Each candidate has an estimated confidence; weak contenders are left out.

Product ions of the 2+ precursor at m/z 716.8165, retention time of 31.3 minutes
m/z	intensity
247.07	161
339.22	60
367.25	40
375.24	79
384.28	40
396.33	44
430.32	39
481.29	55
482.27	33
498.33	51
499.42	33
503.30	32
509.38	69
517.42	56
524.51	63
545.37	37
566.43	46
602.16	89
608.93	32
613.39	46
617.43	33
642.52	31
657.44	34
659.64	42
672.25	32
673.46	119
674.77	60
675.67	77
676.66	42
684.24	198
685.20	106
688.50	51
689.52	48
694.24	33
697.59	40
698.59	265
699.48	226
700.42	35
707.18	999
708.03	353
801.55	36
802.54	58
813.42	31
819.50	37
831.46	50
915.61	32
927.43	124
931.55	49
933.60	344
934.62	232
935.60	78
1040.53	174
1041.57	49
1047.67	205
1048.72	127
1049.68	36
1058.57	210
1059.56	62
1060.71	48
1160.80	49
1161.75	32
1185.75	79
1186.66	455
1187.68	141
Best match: EGGEEEEAGGLKPM
Probability correct: 99%
Next best: none close
Mods: none | Elemental formula: C58H93N15O25S | Calculated mass: 1431.6188 Da | Precursor error: -0.2 ppm | Intensity explained: 29% | Cleavages seen: 7 of 13 | Neutral mass: 1431.618 Da
Peak labels:
ion	m/z
y2	247.07
y3	375.24
y5	545.37
y6	602.16
y7	673.46
y8	802.54
y9	931.55
b8	831.46
b11	1058.57
b12	1186.66
b6-H2O	613.39
b8-H2O	813.42
b10-H2O	927.43
b11-H2O	1040.53
b11-H2O isotope	1041.57
b11 isotope	1059.56
b12 isotope	1187.68

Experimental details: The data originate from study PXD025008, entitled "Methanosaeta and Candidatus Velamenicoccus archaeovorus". Sample details: run type: fraction series; organism: Methanosaeta and Candidatus Velamenicoccus archaeovorus (enrichment culture); material: cells; medium: methanogenic medium with limonene as carbon source; fraction: gel slice 10. Protease used: trypsin. Fragmentation was carried out by CID, with LTQ Orbitrap Velos as the instrument. Fragment masses are of low resolution, good to about 0.5 m/z.